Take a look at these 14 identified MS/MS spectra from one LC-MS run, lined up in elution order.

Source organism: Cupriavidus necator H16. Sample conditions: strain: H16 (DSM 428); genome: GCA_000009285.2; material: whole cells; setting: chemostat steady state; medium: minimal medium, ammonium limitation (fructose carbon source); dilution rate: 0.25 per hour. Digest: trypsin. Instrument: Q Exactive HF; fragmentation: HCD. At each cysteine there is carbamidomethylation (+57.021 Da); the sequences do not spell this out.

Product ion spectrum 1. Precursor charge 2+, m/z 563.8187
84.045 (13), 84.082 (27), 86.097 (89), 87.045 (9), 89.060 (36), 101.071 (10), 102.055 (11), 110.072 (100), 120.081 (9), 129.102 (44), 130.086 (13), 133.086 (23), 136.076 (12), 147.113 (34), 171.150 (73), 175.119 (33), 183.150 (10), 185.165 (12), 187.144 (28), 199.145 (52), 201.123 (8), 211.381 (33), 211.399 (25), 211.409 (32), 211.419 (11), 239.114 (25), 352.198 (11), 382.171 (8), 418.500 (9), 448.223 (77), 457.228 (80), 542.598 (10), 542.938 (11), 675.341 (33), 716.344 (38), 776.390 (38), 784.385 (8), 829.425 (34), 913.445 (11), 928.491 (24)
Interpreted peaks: 84.05 imm. E-H2O | 84.08 imm. K-NH3 | 86.10 imm. L/I | 102.06 imm. E | 110.07 imm. H | 129.10 y1-H2O+ | 130.09 y1-NH3+ | 147.11 y1+ | 171.15 a2+ | 199.15 b2+ | 201.12 y2-NH3+ | 239.11 int. HT | 716.34 y6+ | 829.43 y7+ | 928.49 y8+
Best candidate: VVVLMEHTAK
ID confidence: probable
Error: +1.1 ppm
Neutral mass: 1125.623 Da

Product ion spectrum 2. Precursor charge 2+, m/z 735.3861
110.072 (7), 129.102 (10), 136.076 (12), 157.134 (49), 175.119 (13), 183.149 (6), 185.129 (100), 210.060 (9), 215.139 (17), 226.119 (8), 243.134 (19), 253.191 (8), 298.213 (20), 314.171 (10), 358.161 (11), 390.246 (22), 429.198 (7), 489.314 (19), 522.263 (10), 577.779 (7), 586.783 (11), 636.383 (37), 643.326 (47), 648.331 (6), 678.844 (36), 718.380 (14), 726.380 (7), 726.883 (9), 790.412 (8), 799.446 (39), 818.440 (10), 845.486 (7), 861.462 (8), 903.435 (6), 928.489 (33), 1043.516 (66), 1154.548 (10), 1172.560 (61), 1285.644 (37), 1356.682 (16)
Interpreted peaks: 129.10 y1-H2O+ | 136.08 imm. Y | 157.13 a2+ | 185.13 b2+ | 215.14 int. LE-CO | 243.13 int. LE | 298.21 b3+ | 314.17 int. ALE | 358.16 int. LED | 390.25 y3+ | 429.20 int. ALED | 489.31 y4+ | 522.26 y8++ | 577.78 y9-H2O++ | 586.78 y9++ | 636.38 y5+ | 643.33 y10++ | 678.84 y11++ | 726.38 parent-H2O++ | 726.88 parent-H2O++ 13C | 799.45 y6+ | 928.49 y7+ | 1043.52 y8+ | 1154.55 y9-H2O+ | 1172.56 y9+ | 1285.64 y10+ | 1356.68 y11+
Best candidate: IALEDEYFVSRK
ID confidence: secure
Error: +1.0 ppm
Neutral mass: 1468.758 Da

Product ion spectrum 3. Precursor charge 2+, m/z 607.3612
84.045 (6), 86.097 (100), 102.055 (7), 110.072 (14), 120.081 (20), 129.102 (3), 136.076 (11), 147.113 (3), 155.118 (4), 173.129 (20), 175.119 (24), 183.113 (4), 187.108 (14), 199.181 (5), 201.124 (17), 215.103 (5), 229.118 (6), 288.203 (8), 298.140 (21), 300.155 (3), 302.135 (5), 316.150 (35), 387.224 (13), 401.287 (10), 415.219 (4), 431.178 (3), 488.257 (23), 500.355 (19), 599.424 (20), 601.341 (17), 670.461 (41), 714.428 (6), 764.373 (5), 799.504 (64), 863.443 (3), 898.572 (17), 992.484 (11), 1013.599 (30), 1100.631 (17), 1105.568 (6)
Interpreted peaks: 84.05 imm. E-H2O | 86.10 imm. L/I | 102.06 imm. E | 173.13 a2+ | 175.12 y1+ | 183.11 b2-H2O+ | 187.11 int. DV-CO | 201.12 b2+ | 215.10 int. DV | 229.12 int. VE | 288.20 y2+ | 298.14 b3-H2O+ | 300.16 int. VEA | 302.14 int. SDV | 316.15 b3+ | 387.22 a4+ | 401.29 y3+ | 415.22 b4+ | 431.18 int. SDVE | 500.36 y4+ | 599.42 y5+ | 670.46 y6+ | 799.50 y7+ | 898.57 y8+ | 1013.60 y9+ | 1100.63 y10+
Best candidate: LSDVEAVVLIR
ID confidence: secure
Error: +0.0 ppm
Neutral mass: 1212.708 Da
Looks chimeric with: FYRPAEVELLIGNAAR (3+, m/z 607.00): 488.26 y5+ | 601.34 y6+ | 714.43 y7+ | 764.37 b6+ | 863.44 b7+ | 992.48 b8+ | 1105.57 b9+

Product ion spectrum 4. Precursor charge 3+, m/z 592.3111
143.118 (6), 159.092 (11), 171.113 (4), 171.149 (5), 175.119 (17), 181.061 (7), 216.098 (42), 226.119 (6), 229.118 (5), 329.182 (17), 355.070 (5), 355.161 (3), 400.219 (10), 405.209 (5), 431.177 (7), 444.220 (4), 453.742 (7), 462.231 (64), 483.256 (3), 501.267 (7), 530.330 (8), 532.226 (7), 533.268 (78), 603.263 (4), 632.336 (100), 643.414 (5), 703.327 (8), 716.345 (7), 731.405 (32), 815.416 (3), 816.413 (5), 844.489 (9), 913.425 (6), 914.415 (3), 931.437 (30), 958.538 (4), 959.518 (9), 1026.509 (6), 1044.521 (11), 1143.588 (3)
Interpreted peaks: 143.12 int. VA-CO | 171.11 int. VA | 175.12 y1+ | 216.10 b2+ | 229.12 int. DL | 329.18 b3+ | 400.22 b4+ | 405.21 y3+ | 431.18 int. SDLD | 444.22 y4-H2O+ | 462.23 y4+ | 483.26 b5-H2O+ | 501.27 b5+ | 533.27 y5+ | 632.34 y6+ | 703.33 b7+ | 731.41 y7+ | 816.41 b8+ | 844.49 y8+ | 913.43 b9-H2O+ | 914.42 b9-NH3+ | 931.44 b9+ | 959.52 y9+ | 1026.51 b10-H2O+ | 1044.52 b10+ | 1143.59 b11+
Best candidate: SQLATSDLDLVVAGTER
ID confidence: secure
Error: +0.3 ppm
Neutral mass: 1773.911 Da

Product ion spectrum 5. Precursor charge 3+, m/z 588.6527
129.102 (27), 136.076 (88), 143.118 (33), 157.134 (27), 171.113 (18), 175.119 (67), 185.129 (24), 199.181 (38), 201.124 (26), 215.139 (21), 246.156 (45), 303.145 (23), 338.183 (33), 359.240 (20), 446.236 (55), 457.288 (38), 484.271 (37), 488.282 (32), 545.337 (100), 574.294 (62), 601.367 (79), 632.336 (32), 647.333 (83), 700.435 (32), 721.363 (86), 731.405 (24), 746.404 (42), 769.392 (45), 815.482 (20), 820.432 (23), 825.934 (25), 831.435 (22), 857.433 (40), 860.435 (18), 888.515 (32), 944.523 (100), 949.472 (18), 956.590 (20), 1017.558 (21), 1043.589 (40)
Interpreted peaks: 175.12 y1+ | 199.18 a2+ | 246.16 y2+ | 446.24 y4+ | 574.29 y5+ | 721.36 y6+ | 769.39 y13++ | 815.48 b7+ | 820.43 y7+ | 825.93 y14++ | 944.52 b8+ | 949.47 y8+ | 1043.59 b9+
Best candidate: IIGREFVEVFQAEAR
ID confidence: secure
Error: -0.2 ppm
Neutral mass: 1762.936 Da

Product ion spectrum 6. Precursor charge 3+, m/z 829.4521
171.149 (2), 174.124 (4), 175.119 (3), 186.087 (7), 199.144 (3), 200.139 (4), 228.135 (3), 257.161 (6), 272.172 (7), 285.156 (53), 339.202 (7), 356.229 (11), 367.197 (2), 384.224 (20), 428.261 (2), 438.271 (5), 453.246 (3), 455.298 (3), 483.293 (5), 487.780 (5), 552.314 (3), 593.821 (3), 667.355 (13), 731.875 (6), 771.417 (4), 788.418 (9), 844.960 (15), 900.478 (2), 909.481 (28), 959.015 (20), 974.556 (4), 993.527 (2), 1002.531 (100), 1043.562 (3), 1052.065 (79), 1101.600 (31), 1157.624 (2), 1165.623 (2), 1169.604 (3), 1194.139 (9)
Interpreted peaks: 171.15 int. VV-CO | 175.12 y1+ | 186.09 int. GQ | 199.14 int. VV | 200.14 int. QV-CO | 228.14 int. QV | 257.16 a3+ | 285.16 b3+ | 356.23 a4+ | 367.20 b4-NH3+ | 384.22 b4+ | 428.26 y4+ | 455.30 a5+ | 483.29 b5+ | 487.78 y8++ | 552.31 b6-H2O+ | 593.82 y10++ | 667.36 y11++ | 731.88 y12++ | 788.42 y13++ | 844.96 y14++ | 900.48 y15-H2O++ | 909.48 y15++ | 959.02 y16++ | 974.56 y8+ | 993.53 y17-H2O++ | 1002.53 y17++ | 1052.07 y18++ | 1101.60 y19++ | 1165.62 y20++ | 1169.60 y10-NH3+ | 1194.14 y21++
Best candidate: VGQVVSVELIEFPDRYVQPVGR
ID confidence: secure
Error: +0.6 ppm
Neutral mass: 2485.334 Da

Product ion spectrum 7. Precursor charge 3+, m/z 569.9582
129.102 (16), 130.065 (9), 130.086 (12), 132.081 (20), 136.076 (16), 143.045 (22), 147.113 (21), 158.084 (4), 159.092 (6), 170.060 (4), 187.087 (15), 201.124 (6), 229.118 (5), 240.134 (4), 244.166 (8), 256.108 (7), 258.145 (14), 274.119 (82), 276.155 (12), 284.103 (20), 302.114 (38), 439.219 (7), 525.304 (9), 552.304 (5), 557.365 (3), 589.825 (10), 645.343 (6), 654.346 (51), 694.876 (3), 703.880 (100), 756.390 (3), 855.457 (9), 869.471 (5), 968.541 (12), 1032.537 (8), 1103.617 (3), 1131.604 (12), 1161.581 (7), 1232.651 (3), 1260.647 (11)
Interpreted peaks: 129.10 y1-H2O+ | 130.09 y1-NH3+ | 136.08 imm. Y | 147.11 y1+ | 159.09 imm. W | 201.12 int. VE-CO | 229.12 int. VE | 258.15 y2-H2O+ | 274.12 a2+ | 276.16 y2+ | 284.10 b2-H2O+ | 302.11 b2+ | 439.22 y3+ | 525.30 y8++ | 552.30 y4+ | 589.83 y9++ | 645.34 y10-H2O++ | 654.35 y10++ | 694.88 y11-H2O++ | 703.88 y11++
Best candidate: DWVEELRVELYEK
ID confidence: secure
Error: +0.7 ppm
Neutral mass: 1706.853 Da

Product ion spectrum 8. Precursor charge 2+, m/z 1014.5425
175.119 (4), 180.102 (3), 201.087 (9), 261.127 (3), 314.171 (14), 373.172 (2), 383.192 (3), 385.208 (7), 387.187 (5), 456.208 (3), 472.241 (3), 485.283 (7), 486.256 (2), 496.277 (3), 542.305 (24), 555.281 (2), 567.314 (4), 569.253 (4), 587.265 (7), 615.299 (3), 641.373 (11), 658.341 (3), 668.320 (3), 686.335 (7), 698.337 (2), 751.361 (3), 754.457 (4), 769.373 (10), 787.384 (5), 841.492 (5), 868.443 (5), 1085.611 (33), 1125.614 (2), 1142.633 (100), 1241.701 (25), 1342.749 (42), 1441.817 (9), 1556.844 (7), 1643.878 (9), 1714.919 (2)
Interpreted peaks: 175.12 y1+ | 201.09 b2+ | 314.17 b3+ | 373.17 int. ASDV | 385.21 b4+ | 387.19 int. LASD | 472.24 b5+ | 485.28 y4+ | 542.31 y5+ | 569.25 b6-H2O+ | 587.27 b6+ | 641.37 y6+ | 658.34 a7+ | 668.32 b7-H2O+ | 686.34 b7+ | 754.46 y7+ | 769.37 b8-H2O+ | 787.38 b8+ | 841.49 y8+ | 868.44 b9-H2O+ | 1085.61 y10+ | 1125.61 y11-NH3+ | 1142.63 y11+ | 1241.70 y12+ | 1342.75 y13+ | 1441.82 y14+ | 1556.84 y15+ | 1643.88 y16+ | 1714.92 y17+
Best candidate: AELASDVTVGPFSIVGPNVR
ID confidence: secure
Error: +0.8 ppm
Neutral mass: 2027.070 Da

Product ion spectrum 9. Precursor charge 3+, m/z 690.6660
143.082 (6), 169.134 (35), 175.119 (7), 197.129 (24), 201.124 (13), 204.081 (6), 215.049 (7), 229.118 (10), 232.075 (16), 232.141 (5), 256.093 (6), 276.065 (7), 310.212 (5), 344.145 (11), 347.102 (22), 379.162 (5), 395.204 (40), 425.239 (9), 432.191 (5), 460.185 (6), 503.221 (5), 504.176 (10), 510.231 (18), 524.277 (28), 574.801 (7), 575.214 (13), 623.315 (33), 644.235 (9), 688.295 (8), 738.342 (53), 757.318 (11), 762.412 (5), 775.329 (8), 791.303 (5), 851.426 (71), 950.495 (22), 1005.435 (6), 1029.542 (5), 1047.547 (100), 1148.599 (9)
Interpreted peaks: 169.13 int. PV-CO | 175.12 y1+ | 197.13 int. PV | 201.12 int. LS | 204.08 a2+ | 229.12 int. DI | 232.08 b2+ | 232.14 y2+ | 276.07 int. CD | 310.21 int. PVL | 344.15 int. DID | 347.10 b3+ | 395.20 y3+ | 425.24 int. PVLD | 432.19 a4+ | 460.19 b4+ | 504.18 int. CDID | 510.23 y4+ | 524.28 y9++ | 574.80 y10++ | 575.21 b5+ | 623.32 y5+ | 688.30 b6+ | 738.34 y6+ | 757.32 b7-H2O+ | 775.33 b7+ | 851.43 y7+ | 950.50 y8+ | 1005.44 b9-H2O+ | 1029.54 y9-H2O+ | 1047.55 y9+ | 1148.60 y10+
Best candidate: ACDIDLSFTPVLDLDYGR
ID confidence: secure
Error: -0.7 ppm
Neutral mass: 2068.976 Da

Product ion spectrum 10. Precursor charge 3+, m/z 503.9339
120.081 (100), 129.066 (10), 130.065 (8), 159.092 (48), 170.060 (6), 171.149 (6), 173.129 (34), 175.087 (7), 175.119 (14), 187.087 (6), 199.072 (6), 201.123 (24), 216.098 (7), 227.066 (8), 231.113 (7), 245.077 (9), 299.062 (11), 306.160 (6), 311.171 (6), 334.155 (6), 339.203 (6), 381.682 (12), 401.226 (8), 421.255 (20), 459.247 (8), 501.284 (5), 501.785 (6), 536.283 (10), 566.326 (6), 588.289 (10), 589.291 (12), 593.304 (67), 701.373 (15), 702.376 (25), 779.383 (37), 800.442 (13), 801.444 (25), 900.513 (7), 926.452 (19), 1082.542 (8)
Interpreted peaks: 120.08 imm. F | 129.07 b2+ | 159.09 imm. W | 173.13 int. SL-CO | 175.12 y1+ | 201.12 int. SL | 216.10 b3+ | 306.16 int. FW-CO | 311.17 b4-H2O+ | 334.16 int. FW | 381.68 y6-NH3++ | 421.26 y3+ | 536.28 y4+ | 566.33 b7-H2O+ | 593.30 y5+ | 779.38 y6+ | 926.45 y7+ | 1082.54 y9+
Best candidate: GASLVGVFWGDFVR
ID confidence: secure
Error: +1.5 ppm
Neutral mass: 1508.780 Da

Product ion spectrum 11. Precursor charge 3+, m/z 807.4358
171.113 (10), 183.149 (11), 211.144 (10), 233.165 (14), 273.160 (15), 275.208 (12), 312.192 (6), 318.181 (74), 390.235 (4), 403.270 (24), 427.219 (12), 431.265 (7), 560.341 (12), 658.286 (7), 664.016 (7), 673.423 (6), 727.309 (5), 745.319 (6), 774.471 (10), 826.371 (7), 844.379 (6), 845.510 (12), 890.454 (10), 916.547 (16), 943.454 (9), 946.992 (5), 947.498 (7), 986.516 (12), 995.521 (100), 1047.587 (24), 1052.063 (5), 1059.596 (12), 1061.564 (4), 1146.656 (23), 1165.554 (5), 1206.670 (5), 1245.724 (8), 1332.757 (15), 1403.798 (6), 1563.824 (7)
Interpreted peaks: 171.11 b2+ | 183.15 int. IP-CO | 211.14 int. IP | 275.21 y2+ | 312.19 int. PLT | 318.18 b3+ | 390.24 y3+ | 403.27 a4+ | 427.22 int. PLTD | 431.27 b4+ | 560.34 y5+ | 658.29 int. PLTDCA | 673.42 y6+ | 774.47 y7+ | 845.51 y8+ | 890.45 y17++ | 916.55 y9+ | 946.99 y18++ | 947.50 y18++ 13C | 986.52 y19-H2O++ | 995.52 y19++ | 1047.59 y10+ | 1052.06 y20++ | 1146.66 y11+ | 1245.72 y12+ | 1332.76 y13+ | 1403.80 y14+ | 1563.82 y15+
Best candidate: IGFIPLTDCASVVMAATLGLDKK
ID confidence: secure
Error: +0.0 ppm
Neutral mass: 2419.286 Da

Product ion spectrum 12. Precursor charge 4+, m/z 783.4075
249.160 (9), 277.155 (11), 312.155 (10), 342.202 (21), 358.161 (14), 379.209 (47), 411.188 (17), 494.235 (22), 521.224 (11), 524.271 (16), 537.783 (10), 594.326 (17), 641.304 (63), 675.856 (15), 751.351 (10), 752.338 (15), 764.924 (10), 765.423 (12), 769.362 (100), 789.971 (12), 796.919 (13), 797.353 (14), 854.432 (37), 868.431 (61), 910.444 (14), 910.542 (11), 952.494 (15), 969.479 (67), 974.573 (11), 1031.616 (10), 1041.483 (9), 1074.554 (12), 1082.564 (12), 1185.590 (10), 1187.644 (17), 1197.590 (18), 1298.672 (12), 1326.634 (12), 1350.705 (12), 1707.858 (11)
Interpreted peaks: 249.16 int. LY-CO | 277.16 int. LY | 342.20 b3+ | 358.16 int. LED | 379.21 y3+ | 494.24 y4+ | 521.22 int. YLED | 641.30 y5+ | 751.35 y6-H2O+ | 752.34 y6-NH3+ | 764.92 b15++ | 765.42 b15++ 13C | 769.36 y6+ | 868.43 y7+ | 969.48 y8+ | 1082.56 y9+ | 1197.59 y10+ | 1326.63 y11+
Best candidate: IVEPGTIDVSHGPILYLEDLTVQFDGFR
ID confidence: probable
Error: -0.4 ppm
Neutral mass: 3129.601 Da

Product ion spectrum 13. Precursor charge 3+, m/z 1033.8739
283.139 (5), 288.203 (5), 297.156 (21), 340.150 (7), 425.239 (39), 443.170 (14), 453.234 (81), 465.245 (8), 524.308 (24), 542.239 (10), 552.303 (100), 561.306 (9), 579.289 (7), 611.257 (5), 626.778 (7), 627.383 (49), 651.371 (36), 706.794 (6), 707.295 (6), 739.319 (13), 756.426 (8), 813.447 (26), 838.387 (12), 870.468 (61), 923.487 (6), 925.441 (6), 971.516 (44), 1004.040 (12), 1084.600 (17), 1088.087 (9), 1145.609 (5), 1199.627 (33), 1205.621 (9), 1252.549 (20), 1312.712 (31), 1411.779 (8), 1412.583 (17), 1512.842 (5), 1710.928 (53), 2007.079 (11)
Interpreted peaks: 283.14 int. GGPA | 288.20 y2+ | 297.16 int. PAQ | 340.15 b3+ | 425.24 a4+ | 453.23 b4+ | 465.25 int. PAPAQ | 524.31 a5+ | 552.30 b5+ | 627.38 y5+ | 651.37 b6+ | 756.43 y6+ | 813.45 y7+ | 870.47 y8+ | 925.44 b9+ | 971.52 y9+ | 1004.04 y19++ | 1084.60 y10+ | 1088.09 y21++ | 1199.63 y11+ | 1312.71 y12+ | 1411.78 y13+ | 1710.93 y16+ | 2007.08 y19+
Best candidate: [-17.0265]-QLDLVVCGGPAPAQPTTVIDLTGGEPELIR
ID confidence: secure
Error: +1.3 ppm
Neutral mass: 3098.600 Da

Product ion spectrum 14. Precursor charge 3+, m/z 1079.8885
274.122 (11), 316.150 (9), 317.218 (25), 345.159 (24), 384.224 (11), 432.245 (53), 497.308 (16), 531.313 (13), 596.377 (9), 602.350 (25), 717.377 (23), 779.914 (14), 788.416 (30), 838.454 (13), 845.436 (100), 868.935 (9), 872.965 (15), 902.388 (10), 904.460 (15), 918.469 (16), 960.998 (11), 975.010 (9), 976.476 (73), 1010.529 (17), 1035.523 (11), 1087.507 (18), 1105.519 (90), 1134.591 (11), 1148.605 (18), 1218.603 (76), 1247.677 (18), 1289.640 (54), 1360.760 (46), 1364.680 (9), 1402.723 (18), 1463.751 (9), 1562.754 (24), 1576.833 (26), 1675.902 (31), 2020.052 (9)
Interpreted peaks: 274.12 int. CL | 316.15 int. SEV | 317.22 y3+ | 345.16 int. CLA | 384.22 b5+ | 432.25 y4+ | 497.31 b6+ | 531.31 y5+ | 596.38 b7+ | 602.35 y6+ | 717.38 y7+ | 779.91 b17-H2O++ | 788.42 y8+ | 838.45 b18++ | 845.44 y9+ | 918.47 b19++ | 975.01 b20++ | 976.48 y10+ | 1010.53 b21++ | 1087.51 y11-H2O+ | 1105.52 y11+ | 1134.59 b13+ | 1218.60 y12+ | 1247.68 b14+ | 1289.64 y13+ | 1360.76 b15+ | 1402.72 y14+ | 1562.75 y15+ | 1576.83 b17+ | 1675.90 b18+ | 2020.05 b21+
Best candidate: VIGGGIVGTHAGDLISEVCLAIEMGADAVDIGK
ID confidence: secure
Error: +0.5 ppm
Neutral mass: 3236.644 Da